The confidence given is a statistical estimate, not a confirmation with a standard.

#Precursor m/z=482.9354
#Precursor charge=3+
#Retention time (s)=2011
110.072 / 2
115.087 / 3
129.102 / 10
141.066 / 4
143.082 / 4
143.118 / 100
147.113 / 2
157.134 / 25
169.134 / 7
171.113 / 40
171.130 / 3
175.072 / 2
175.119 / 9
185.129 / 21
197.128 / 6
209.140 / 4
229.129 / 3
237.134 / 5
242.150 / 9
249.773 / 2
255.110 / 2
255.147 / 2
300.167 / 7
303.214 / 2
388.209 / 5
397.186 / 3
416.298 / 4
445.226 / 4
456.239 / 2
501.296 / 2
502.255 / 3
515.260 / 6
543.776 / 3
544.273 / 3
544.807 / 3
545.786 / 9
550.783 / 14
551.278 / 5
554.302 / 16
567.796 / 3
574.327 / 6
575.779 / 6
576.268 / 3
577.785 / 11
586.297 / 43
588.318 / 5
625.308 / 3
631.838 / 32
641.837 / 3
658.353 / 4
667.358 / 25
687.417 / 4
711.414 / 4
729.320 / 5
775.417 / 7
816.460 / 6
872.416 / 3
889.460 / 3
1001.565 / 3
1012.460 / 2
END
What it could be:
- IASSSGKEIEAARK: 99%
Mods: none; Chemical formula: C60H107N19O22; Matched intensity: 28%; Bonds covered: 10 of 13; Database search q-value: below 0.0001; Order taken from the database: G6-K7, E10-A12
Fragment assignments: y1 = 147.113, y2 = 303.214, y5 = 574.327, y6 = 687.417, y7 = 816.460, y9 = 1001.565, y9^2+ = 501.296, y10^2+ = 544.807, y11^2+ = 588.318, y12^2+ = 631.838, y13^2+ = 667.358, b2 = 185.129, y1-H2O = 129.102, y13-H2O^2+ = 658.353, b13-H2O^2+ = 641.837, a2 = 157.134

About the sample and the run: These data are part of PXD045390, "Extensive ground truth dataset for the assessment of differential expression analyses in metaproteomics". Protein digestion was performed with trypsin. Precursors were fragmented using HCD; instrument: Orbitrap Exploris 480.